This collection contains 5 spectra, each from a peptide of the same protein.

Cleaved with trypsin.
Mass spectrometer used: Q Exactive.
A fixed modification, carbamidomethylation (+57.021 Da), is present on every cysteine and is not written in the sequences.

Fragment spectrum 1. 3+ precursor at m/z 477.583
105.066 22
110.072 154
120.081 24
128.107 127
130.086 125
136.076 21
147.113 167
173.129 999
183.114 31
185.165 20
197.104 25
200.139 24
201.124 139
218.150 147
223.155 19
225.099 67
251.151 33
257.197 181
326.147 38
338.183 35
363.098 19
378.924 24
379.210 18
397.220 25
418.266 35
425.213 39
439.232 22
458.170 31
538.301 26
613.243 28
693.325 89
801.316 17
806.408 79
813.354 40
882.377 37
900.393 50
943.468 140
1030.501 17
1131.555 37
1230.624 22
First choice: SIVTSHLCDSIAK [firm]
Peak annotations: 147.113 (y_1) | 218.150 (y_2) | 418.266 (y_4) | 693.325 (y_6) | 806.408 (y_7) | 943.468 (y_8) | 1030.501 (y_9) | 1131.555 (y_10) | 1230.624 (y_11) | 201.124 (b_2) | 130.086 (y_1-NH3) | 200.139 (y_2-H2O) | 183.114 (b_2-H2O) | 173.129 (a_2) | 197.104 (SH-CO internal) | 223.155 (HL-CO internal) | 225.099 (SH internal) | 251.151 (HL internal) | 326.147 (TSH internal) | 338.183 (SHL internal) | 363.098 (CDS internal) | 425.213 (VTSH internal) | 439.232 (TSHL internal) | 110.072 (imm H)

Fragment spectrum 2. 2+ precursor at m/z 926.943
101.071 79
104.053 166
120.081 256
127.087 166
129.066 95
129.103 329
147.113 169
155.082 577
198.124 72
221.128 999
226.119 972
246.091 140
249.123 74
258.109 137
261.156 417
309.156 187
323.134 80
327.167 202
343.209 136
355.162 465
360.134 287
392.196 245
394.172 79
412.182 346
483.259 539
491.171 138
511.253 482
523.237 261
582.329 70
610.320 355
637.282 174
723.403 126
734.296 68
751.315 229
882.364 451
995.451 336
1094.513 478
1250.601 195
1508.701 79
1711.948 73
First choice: TFPGAEGVVIMNNMMNK [firm]
Peak annotations: 147.113 (y_1) | 261.156 (y_2) | 392.196 (y_3) | 523.237 (y_4) | 637.282 (y_5) | 751.315 (y_6) | 882.364 (y_7) | 995.451 (y_8) | 1094.513 (y_9) | 1250.601 (y_11) | 249.123 (b_2) | 129.103 (y_1-H2O) | 734.296 (y_6-NH3) | 221.128 (a_2) | 101.071 (GA-CO internal) | 127.087 (PG-CO internal) | 129.066 (GA internal) | 155.082 (PG internal) | 226.119 (PGA internal) | 246.091 (MN internal) | 258.109 (GAE internal) | 355.162 (PGAE internal) | 360.134 (MNN internal) | 412.182 (PGAEG internal) | 491.171 (MNNM internal) | 511.253 (PGAEGV internal) | 104.053 (imm M) | 120.081 (imm F)

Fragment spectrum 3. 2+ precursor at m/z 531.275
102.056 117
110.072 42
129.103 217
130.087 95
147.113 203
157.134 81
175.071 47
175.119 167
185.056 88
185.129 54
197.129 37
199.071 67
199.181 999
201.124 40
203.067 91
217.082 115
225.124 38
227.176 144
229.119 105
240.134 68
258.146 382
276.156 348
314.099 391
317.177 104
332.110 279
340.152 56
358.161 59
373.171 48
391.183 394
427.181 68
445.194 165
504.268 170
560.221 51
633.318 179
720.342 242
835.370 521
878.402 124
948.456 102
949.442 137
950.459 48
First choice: IIDSEIDEK [firm]
Peak annotations: 147.113 (y_1) | 276.156 (y_2) | 391.183 (y_3) | 504.268 (y_4) | 720.342 (y_6) | 835.370 (y_7) | 948.456 (y_8) | 227.176 (b_2) | 129.103 (y_1-H2O) | 130.087 (y_1-NH3) | 258.146 (y_2-H2O) | 373.171 (y_3-H2O) | 199.181 (a_2) | 175.071 (DS-CO internal) | 185.056 (DS-H2O internal) | 199.071 (SE-H2O internal) | 201.124 (ID-CO internal) | 203.067 (DS internal) | 217.082 (SE internal) | 229.119 (ID internal) | 314.099 (DSE-H2O internal) | 332.110 (DSE internal) | 340.152 (EID-H2O internal) | 358.161 (EID internal) | 445.194 (IDSE internal) | 102.056 (imm E)

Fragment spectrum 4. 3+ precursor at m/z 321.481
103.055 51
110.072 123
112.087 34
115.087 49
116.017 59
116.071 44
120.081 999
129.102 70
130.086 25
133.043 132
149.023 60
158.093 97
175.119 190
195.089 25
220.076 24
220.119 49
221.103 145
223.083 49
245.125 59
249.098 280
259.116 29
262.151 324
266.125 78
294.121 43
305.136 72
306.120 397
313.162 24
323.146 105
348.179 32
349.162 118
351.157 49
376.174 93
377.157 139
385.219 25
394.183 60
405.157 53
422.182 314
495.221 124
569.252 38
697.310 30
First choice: QHGAFCSR [firm]
Peak annotations: 175.119 (y_1) | 262.151 (y_2) | 422.182 (y_3) | 569.252 (y_4) | 697.310 (y_6) | 349.162 (y_6(2+)) | 266.125 (b_2) | 323.146 (b_3) | 394.183 (b_4) | 158.093 (y_1-NH3) | 245.125 (y_2-NH3) | 405.157 (y_3-NH3) | 249.098 (b_2-NH3) | 305.136 (b_3-H2O) | 306.120 (b_3-NH3) | 376.174 (b_4-H2O) | 377.157 (b_4-NH3) | 195.089 (HG internal) | 110.072 (imm H) | 112.087 (imm R-NH3) | 120.081 (imm F) | 133.043 (imm C(cam))

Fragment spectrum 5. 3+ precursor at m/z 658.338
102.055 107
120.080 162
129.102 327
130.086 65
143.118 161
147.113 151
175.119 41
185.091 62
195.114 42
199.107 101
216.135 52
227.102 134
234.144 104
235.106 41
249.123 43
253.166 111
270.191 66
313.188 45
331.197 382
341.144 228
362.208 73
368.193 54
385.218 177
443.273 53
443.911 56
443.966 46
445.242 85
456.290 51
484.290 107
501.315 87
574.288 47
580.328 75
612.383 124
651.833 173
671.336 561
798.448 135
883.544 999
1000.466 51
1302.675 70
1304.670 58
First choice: IRDVKEGIEFDPENPSK [firm]
Peak annotations: 147.113 (y_1) | 234.144 (y_2) | 331.197 (y_3) | 445.242 (y_4) | 574.288 (y_5) | 671.336 (y_6) | 270.191 (b_2) | 385.218 (b_3) | 484.290 (b_4) | 612.383 (b_5) | 798.448 (b_7) | 1302.675 (b_11) | 651.833 (b_11(2+)) | 129.102 (y_1-H2O) | 130.086 (y_1-NH3) | 216.135 (y_2-H2O) | 313.188 (y_3-H2O) | 253.166 (b_2-NH3) | 368.193 (b_3-NH3) | 362.208 (b_6-H2O(2+)) | 456.290 (a_4) | 185.091 (PS internal) | 199.107 (PE-CO internal) | 227.102 (PE internal) | 341.144 (PEN internal) | 102.055 (imm E) | 120.080 (imm F)

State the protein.
Phospho-sugar mutase (pgcA, A0A0B7H150, Treponema phagedenis).

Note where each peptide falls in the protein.
IIDSEIDEK (206-214), SIVTSHLCDSIAK (360-372), QHGAFCSR (455-462), TFPGAEGVVIMNNMMNK (467-483), IRDVKEGIEFDPENPSK (500-516).

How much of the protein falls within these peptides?
Sequence coverage is 11% (64 of 585 residues).